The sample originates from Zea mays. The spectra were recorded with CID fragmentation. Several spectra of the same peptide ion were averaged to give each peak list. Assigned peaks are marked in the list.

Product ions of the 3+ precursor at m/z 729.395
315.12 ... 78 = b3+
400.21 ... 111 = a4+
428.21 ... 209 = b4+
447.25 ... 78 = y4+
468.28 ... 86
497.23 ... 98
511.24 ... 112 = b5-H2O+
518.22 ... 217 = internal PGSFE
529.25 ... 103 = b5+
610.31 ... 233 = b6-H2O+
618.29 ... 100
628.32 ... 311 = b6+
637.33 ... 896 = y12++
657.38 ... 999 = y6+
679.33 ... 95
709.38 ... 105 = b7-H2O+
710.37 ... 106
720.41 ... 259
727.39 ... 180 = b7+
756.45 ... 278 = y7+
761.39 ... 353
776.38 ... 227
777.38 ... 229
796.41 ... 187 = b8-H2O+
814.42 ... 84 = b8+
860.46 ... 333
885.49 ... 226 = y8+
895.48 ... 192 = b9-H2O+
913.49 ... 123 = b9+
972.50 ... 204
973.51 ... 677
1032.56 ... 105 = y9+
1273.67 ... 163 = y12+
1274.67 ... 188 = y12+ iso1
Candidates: {"AENITVVSVPGSFEVPITAQK": "99%"}
Modifications: none
Chemical formula: C98H160N24O32
Bond coverage: 12 of 20